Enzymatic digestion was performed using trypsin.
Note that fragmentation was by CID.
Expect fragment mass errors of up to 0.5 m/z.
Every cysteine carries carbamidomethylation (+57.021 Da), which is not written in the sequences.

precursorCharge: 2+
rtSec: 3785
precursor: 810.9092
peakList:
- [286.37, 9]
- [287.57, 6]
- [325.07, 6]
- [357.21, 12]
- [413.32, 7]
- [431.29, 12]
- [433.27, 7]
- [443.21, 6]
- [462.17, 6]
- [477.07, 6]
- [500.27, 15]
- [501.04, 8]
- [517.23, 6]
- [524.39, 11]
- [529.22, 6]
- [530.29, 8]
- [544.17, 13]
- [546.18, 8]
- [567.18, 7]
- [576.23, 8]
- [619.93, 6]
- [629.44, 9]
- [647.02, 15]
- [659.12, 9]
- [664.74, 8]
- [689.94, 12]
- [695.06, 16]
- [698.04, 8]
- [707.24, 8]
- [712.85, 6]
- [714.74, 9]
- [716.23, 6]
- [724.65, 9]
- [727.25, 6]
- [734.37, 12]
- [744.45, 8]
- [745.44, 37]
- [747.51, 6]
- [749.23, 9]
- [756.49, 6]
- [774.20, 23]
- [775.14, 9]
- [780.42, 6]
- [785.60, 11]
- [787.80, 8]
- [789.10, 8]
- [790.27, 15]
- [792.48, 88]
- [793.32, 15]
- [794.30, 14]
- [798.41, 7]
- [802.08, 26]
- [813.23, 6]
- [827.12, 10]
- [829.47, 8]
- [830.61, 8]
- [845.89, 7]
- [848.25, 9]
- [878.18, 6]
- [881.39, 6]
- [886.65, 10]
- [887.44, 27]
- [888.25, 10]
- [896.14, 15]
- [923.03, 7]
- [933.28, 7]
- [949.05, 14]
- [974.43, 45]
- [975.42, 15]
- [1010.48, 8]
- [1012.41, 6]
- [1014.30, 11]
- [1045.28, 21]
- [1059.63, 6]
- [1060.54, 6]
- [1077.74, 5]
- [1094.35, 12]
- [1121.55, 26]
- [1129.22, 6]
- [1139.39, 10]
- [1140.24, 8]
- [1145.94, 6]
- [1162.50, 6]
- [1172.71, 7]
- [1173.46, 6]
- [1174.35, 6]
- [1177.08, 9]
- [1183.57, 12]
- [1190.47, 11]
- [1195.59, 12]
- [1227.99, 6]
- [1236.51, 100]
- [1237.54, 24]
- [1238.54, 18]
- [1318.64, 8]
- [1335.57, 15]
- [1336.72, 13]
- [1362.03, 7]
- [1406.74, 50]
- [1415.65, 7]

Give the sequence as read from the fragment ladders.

Charge 2+ and m/z 810.9092 put the neutral mass of the precursor at 1619.804 Da.

With water plus a proton (19.018) as the starting point, the y ladder from the C-terminus reads:
y 431.29: +412.27 = a gap of unknown composition
y 544.17: +112.88 = L/I
y 774.20: +230.03 = perhaps D + D, or E + T, or M + V (order unknown)
y 887.44: +113.24 = L/I
y 974.43: +86.99 = S
y 1121.55: +147.12 = F
y 1236.51: +114.96 = D
y 1335.57: +99.06 = V
y 1406.74: +71.17 = A
Last y ion to whole peptide (MH+): 214.07 = perhaps D + V, or L/I + T (order unknown)

Starting from a proton (1.007), the b series reads from the N-terminus:
b 500.27: +499.26 = a gap of unknown composition
b 734.37: +234.10 = perhaps A + Y, or F + S, or H + P, or M(+15.99) + S (order unknown)
b 1190.47: +456.10 = a gap of unknown composition
Delta mass, final b ion to full peptide (MH+ minus water): 412.33 = a gap of unknown composition

Putting the steps together: {214.07}AVDFSL{230.03}L{412.27}. This is not a full sequence. L = Leu or Ile.

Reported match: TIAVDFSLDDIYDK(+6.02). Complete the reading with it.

TI accounts for the 214.07 gap (calc. 214.132).
DD accounts for the 230.03 gap (calc. 230.054).
YDK(+6.02) accounts for the 412.27 gap (calc. 412.205).
Calculated mass 1619.803 Da; observed 1619.804 Da.

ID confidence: 99%
Assigned peaks: 357.21 is a4 | 431.29 is y3 | 500.27 is b5 | 544.17 is y4 | 716.23 is b7-H2O | 734.37 is b7 | 774.20 is y6 | 775.14 is y6 iso1 | 802.08 is precursor-H2O(2+) | 829.47 is b8-H2O | 887.44 is y7 | 888.25 is y7 iso1 | 974.43 is y8 | 975.42 is y8 iso1 | 1121.55 is y9 | 1190.47 is b11 | 1236.51 is y10 | 1237.54 is y10 iso1 | 1335.57 is y11 | 1336.72 is y11 iso1 | 1406.74 is y12